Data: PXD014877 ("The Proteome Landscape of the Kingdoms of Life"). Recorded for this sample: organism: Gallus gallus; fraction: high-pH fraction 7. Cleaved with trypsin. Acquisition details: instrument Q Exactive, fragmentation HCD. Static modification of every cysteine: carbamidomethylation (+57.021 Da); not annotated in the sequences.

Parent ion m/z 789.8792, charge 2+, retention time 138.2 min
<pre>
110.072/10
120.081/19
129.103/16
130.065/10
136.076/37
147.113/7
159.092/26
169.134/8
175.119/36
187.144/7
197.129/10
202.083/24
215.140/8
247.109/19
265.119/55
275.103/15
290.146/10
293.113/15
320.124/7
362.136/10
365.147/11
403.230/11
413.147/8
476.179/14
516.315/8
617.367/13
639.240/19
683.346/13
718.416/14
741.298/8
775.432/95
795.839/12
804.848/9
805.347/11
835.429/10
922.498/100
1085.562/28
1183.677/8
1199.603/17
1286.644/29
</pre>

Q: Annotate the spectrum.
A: y1 at 175.119, y2 at 290.146, y3 at 403.230, y4 at 516.315, y5 at 617.367, y6 at 718.416, y7 at 775.432, y8 at 922.498, y9 at 1085.562, y10 at 1199.603, y11 at 1286.644, b2 at 293.113, b2-H2O at 275.103, b3-H2O at 362.136, b4-H2O at 476.179, b5-H2O at 639.240, a2 at 265.119, internal-TL-CO at 187.144, internal-TL-H2O at 197.129, internal-SN at 202.083, internal-TL at 215.140, internal-YSN at 365.147, imm. F at 120.081, imm. Y at 136.076

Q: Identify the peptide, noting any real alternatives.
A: EYSNYFGTTLLDR
How sure: near certain

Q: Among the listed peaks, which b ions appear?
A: b2.

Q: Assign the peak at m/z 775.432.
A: m/z 775.432 is y7: the last 7 residues (GTTLLDR), charge 1+.

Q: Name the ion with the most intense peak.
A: m/z 922.498 is y8: the last 8 residues (FGTTLLDR), charge 1+.